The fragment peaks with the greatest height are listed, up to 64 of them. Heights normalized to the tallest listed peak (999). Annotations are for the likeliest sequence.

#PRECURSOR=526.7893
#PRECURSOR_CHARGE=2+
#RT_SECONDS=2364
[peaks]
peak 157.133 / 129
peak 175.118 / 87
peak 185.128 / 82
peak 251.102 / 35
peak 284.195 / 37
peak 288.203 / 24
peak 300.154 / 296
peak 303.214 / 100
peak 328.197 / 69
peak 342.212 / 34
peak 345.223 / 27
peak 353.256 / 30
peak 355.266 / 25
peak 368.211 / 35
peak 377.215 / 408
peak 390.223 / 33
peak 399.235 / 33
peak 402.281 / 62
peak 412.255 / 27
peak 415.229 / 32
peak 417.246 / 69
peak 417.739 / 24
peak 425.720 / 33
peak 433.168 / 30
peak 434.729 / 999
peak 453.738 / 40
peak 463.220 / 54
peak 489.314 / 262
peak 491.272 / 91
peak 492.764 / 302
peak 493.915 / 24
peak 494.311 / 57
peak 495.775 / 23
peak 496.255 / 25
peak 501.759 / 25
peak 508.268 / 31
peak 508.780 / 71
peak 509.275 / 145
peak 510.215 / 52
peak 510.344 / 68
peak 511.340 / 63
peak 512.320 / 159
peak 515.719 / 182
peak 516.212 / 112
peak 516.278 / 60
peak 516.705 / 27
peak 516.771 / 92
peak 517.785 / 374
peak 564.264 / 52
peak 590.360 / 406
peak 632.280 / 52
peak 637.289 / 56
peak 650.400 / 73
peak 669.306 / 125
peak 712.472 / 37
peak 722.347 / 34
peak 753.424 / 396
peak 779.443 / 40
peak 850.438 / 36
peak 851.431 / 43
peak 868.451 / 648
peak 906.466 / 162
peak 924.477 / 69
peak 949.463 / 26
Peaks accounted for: y2 +RK = 303.21, y3 +V = 402.28, y4 +S = 489.31, y5 +T = 590.36, y6 +Y = 753.42, y6++ = 377.22, y7 +D = 868.45, y7++ = 434.73, y8++ +I = 491.27, b2 +AI = 185.13, b3 +D = 300.15, b4 +Y = 463.22, b5 +T = 564.26, b8 +SVR = 906.47, b8++ = 453.74, y6-H2O++ = 368.21, y7-H2O = 850.44, y7-NH3 = 851.43, y7-H2O++ = 425.72, a2 = 157.13, parent-H2O++ = 517.79
Suggested sequence: AIDYTSVRK
Conf.: 99%
Modifications: none; Formula: C46H77N13O15; Calculated mass: 1051.5662 Da; Precursor mass error: -2.1 ppm; Bond coverage: 8 of 8; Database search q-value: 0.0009; Stretches of unproven order: none

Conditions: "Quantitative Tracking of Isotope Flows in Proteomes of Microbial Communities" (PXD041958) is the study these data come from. Conditions of this sample: organism: acid mine drainage microbial community; material: biofilm; time: time point 0; setting: laboratory bioreactor, 40 °C, aerobic. Enzyme: trypsin. Instrument: LTQ Orbitrap Velos; fragmentation: CID.